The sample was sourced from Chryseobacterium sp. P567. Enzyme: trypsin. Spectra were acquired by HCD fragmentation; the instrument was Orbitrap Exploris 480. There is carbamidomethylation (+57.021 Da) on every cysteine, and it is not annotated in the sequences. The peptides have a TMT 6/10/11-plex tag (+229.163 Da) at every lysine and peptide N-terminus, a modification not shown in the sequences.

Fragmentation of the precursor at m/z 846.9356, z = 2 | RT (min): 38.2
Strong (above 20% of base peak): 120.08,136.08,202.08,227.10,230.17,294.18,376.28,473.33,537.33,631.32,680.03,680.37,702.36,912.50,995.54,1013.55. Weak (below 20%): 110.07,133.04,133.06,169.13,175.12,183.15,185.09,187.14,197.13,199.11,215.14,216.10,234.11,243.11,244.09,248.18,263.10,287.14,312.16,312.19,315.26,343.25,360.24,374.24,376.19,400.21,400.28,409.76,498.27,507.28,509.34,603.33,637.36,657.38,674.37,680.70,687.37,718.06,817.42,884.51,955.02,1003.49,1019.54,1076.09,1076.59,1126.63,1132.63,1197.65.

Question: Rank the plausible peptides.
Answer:
#1 GESGAAPITLFDATN (prob. 99%)

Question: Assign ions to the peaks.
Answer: {"133.06": "y1 +N", "234.11": "y2 +T", "631.32": "b5", "702.36": "b6 +A", "912.50": "b8 +PI", "1013.55": "b9 +T", "1126.63": "b10 +L", "216.10": "y2-18", "287.14": "y3-18", "995.54": "b9-18", "603.33": "a5", "674.37": "a6", "884.51": "a8", "294.18": "int PIT-18", "312.19": "int PIT", "376.19": "int LFD", "687.37": "int PITLFD", "120.08": "imm. F", "230.17": "intact tag"}

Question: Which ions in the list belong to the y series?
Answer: y1 and y2.

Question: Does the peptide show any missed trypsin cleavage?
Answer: There are none.

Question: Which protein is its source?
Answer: 3-oxoacyl-[acyl-carrier-protein] synthase 2 (fabF, A0A1Z3W4X1, Chryseobacterium indologenes), residues 31 to 45 (shared; other genes: 2).